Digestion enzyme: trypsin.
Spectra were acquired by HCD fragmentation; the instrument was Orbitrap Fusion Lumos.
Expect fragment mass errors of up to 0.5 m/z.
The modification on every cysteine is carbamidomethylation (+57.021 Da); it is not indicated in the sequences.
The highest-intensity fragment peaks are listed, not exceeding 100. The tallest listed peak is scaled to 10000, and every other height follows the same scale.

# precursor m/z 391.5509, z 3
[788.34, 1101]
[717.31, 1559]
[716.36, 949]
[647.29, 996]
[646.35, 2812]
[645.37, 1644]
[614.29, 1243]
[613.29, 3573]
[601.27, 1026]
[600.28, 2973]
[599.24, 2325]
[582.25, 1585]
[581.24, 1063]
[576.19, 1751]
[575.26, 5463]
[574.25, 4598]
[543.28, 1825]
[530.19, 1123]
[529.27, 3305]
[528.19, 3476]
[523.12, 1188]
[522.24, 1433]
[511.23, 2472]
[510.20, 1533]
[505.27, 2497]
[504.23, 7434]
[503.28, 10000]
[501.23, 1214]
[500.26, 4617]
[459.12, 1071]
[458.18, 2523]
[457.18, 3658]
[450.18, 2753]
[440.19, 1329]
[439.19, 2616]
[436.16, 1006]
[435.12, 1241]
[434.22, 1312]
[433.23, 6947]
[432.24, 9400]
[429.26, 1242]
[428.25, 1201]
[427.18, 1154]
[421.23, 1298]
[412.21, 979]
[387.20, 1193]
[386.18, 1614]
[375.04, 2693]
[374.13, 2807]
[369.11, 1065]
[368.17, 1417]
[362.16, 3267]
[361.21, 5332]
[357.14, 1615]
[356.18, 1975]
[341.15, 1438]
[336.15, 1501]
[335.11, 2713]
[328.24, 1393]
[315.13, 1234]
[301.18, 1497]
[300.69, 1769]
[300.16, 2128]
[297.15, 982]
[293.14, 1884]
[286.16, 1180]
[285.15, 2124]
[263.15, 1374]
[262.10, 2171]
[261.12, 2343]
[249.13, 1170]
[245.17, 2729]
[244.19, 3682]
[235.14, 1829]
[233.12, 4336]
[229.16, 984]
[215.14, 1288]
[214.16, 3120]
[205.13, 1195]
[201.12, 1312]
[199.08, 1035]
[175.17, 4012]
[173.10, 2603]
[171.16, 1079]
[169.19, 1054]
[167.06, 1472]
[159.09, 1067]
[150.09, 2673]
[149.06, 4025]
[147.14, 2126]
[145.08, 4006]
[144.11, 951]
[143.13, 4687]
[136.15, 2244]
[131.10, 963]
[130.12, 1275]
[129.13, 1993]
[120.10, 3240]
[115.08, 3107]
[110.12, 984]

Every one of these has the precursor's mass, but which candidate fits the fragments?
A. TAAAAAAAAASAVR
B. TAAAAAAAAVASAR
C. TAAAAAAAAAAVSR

Candidate C: TAAAAAAAAAAVSR.

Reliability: firm, 99%
Labelled peaks:
y(5)+	503.28
y(4)+	432.24
y(3)+	361.21
y(6)+	574.25
y(1)+	175.17
a(2)+	145.08
b(3)+	244.19
b(6)+	457.18
b(7)+	528.19
b(2)+	173.10
b(8)+	599.24
b(8)++	300.16
y(7)+	645.37
b(5)+	386.18
b(4)+	315.13
y(8)+	716.36